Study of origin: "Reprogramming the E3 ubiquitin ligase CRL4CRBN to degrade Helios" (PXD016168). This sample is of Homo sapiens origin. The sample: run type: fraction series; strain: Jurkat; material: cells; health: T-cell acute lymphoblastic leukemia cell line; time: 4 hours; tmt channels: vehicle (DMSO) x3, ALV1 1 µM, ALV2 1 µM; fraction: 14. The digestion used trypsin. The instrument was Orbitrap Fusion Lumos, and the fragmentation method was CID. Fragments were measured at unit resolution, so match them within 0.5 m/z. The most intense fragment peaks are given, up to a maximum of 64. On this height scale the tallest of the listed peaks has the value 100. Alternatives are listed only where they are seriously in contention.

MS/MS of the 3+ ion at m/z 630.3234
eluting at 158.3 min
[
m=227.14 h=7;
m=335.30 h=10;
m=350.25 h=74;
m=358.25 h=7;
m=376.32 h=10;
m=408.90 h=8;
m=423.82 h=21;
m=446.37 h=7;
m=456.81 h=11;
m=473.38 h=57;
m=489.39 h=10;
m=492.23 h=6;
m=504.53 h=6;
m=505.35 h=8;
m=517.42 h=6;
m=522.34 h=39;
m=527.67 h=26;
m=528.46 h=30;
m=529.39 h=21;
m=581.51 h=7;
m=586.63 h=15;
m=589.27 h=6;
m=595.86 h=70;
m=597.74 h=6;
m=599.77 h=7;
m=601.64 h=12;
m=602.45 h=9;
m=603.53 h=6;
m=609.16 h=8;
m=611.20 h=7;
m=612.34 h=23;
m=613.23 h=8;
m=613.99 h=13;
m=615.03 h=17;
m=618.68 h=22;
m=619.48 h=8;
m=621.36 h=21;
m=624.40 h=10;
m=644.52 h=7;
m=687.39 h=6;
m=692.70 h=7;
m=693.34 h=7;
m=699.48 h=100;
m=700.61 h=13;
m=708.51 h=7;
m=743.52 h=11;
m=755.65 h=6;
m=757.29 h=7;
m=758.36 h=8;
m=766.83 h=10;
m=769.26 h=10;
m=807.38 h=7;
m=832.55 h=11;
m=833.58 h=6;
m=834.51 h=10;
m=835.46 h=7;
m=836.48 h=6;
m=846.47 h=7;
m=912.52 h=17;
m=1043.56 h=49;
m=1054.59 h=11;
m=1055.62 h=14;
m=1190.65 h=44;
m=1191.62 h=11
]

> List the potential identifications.
(tmt)-NEEYFMFPEPK(tmt)
Reliability: 99%
Also possible: none

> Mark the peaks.
y1 (376.32) | y4 (699.48) | y4 2+ (350.25) | y5 (846.47) | y5 2+ (423.82) | y6 2+ (489.39) | b5 (912.52) | b5 2+ (456.81) | b6 (1043.56) | b6 2+ (522.34) | b7 (1190.65) | b7 2+ (595.86) | y1-H2O (358.25) | y2 or b2 (473.38) | precursor-H2O 3+ (624.40) | y4 isotope (700.61) | b7 isotope (1191.62)

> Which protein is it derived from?
Maternal embryonic leucine zipper kinase (MELK, Q14680), residues 435 to 445.

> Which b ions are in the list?
b5, b6 and b7.